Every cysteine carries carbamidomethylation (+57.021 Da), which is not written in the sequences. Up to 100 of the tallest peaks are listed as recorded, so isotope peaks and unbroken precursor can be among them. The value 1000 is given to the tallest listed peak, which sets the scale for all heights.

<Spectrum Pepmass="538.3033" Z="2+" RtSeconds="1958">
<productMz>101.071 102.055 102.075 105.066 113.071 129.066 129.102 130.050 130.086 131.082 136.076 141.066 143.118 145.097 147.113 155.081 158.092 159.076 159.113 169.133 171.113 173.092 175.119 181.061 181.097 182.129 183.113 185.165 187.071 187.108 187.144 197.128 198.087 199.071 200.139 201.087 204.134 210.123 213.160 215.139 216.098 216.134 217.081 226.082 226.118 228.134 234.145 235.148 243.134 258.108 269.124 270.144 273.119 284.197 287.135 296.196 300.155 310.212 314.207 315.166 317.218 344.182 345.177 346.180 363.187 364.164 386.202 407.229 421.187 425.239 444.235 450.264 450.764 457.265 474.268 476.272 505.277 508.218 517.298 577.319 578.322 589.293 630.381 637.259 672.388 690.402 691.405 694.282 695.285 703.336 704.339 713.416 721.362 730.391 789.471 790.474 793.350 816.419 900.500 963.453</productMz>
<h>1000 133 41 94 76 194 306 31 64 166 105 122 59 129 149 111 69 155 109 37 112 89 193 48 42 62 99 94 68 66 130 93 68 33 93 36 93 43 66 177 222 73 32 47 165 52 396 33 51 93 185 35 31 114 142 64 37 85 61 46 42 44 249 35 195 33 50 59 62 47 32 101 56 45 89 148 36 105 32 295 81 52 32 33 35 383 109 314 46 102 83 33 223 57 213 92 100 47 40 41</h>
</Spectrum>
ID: ASQVLTIESK
Chance of being right: 0.99
Modifications: none | Formula: C46H82N12O17 | Theoretical neutral mass: 1074.5921 Da | Precursor mass error: -0.0 ppm | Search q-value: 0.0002
Labelled peaks:
ion	m/z
imm Q	101.07
imm E	102.06
imm Q M+1	102.08
y1-H2O	129.10
y1-NH3	130.09
a2	131.08
b2-H2O	141.07
y1	147.11
b2	159.08
y2-H2O	216.13
y2	234.15
y2 M+1	235.15
b3-H2O	269.12
b3	287.14
int. VLT-H2O	296.20
int. VLT	314.21
int. SQV	315.17
int. TIE	344.18
y3-H2O	345.18
y3-H2O M+1	346.18
y3	363.19
b4	386.20
y8-H2O++	450.26
y8-H2O++ M+1	450.76
int. LTIE	457.27
y4	476.27
y5	577.32
y5 M+1	578.32
y6-H2O	672.39
y6	690.40
y6 M+1	691.41
b7	713.42
y7	789.47
y7 M+1	790.47
y8-NH3	900.50

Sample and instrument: Sample from Synechococcus elongatus PCC 7942 = FACHB-805. Sample details: strain: PCC 7942; material: isolated thylakoid membranes; genotype: wild type; medium: BG11; treatment: growth light (40 µmol photons m-2 s-1); time: 14 days. Protease: trypsin. The instrument used was Q Exactive.